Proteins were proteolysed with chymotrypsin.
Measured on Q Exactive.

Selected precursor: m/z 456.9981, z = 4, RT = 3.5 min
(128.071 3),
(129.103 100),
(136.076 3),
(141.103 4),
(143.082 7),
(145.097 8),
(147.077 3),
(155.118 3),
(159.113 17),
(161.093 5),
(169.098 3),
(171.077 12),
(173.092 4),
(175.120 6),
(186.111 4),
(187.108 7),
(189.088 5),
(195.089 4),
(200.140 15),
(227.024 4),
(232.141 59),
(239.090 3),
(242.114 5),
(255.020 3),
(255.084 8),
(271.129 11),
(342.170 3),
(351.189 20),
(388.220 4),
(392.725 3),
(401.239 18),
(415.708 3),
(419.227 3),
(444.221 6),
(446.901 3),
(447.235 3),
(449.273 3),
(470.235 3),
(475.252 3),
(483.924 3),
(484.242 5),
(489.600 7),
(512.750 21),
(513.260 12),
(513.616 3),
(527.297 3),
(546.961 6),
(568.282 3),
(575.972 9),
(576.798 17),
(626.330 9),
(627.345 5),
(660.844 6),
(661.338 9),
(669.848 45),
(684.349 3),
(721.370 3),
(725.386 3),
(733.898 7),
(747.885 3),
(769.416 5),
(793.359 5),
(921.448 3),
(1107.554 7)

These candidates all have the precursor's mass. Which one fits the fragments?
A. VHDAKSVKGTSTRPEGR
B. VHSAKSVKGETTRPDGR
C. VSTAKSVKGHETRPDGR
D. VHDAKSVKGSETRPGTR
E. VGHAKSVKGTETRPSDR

Best fit: C
Matched b and y ion counts: 3 for A, 5 for B, 18 for C, 2 for D and 2 for E.

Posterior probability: 99%
What each peak is: {"y1": 175.120, "y2": 232.141, "y4": 444.221, "y6++": 351.189, "y7++": 415.708, "y8++": 484.242, "y9++": 512.750, "y9+++": 342.170, "y10++": 576.798, "y11++": 626.330, "y12++": 669.848, "y12+++": 446.901, "y13++": 733.898, "y13+++": 489.600, "y14++": 769.416, "y15+++": 546.961, "y16+++": 575.972, "b2": 187.108, "y6-NH3": 684.349, "y10-NH3++": 568.282, "y12-H2O++": 660.844, "y12-NH3++": 661.338, "y13-NH3++": 725.386, "b2-H2O": 169.098, "a2": 159.113, "internal TA-CO": 145.097, "internal ST-CO": 161.093, "internal ST-H2O": 171.077, "internal TA": 173.092, "internal ST": 189.088, "internal GH": 195.089, "internal AK": 200.140, "internal STAK": 388.220, "internal TRPD": 470.235, "y12+++ isotope": 447.235}